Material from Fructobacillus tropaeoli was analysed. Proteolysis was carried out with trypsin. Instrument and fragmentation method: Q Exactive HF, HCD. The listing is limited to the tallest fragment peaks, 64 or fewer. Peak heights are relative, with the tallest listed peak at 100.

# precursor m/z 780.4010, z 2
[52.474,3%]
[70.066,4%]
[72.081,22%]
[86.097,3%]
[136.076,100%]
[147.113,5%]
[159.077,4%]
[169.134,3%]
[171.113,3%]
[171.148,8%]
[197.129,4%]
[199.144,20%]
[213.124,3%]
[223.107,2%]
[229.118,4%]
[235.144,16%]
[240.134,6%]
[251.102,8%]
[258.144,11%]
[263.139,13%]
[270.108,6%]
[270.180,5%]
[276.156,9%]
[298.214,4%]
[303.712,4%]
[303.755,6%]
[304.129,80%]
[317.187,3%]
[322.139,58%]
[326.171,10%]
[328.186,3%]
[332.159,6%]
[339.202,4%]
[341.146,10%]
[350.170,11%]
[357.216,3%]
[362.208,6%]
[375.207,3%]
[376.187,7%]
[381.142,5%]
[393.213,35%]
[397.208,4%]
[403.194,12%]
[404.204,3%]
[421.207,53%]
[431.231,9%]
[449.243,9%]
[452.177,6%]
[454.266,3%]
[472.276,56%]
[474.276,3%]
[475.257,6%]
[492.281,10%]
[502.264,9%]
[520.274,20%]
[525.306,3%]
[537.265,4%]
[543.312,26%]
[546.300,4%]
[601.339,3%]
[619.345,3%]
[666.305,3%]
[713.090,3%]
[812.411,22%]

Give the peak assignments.
Imm-Y = 136.08, b3-18 = 304.13, b3 = 322.14, y4 = 472.28, b4 = 421.21, a4 = 393.21, y5 = 543.31, Imm-V = 72.08, y8 = 812.41, b5 = 520.27, VV internal = 199.14, YV-28 internal = 235.14, YV internal = 263.14, b4-18 = 403.19, SYV internal = 350.17, y2-18 = 258.14, a5 = 492.28, PGDA internal = 341.15, VEP internal = 326.17, y2 = 276.16, b5-18 = 502.26, SY internal = 251.10, VV-28 internal = 171.15, PGD internal = 270.11, YVV internal = 362.21, SYV-18 internal = 332.16, y1 = 147.11, Imm-P = 70.07, PV internal = 197.13, PGDAPV internal = 537.27, VE internal = 229.12, APVE internal = 397.21, b2 = 159.08, VVV internal = 298.21, PV-28 internal = 169.13, VVE internal = 328.19, b6 = 619.35, b6-18 = 601.34, y4-18 = 454.27, y3-18 = 357.22, y5-18 = 525.31, SY-28 internal = 223.11

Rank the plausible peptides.
1) ASYVVVEPGDAPVEK, probability 99%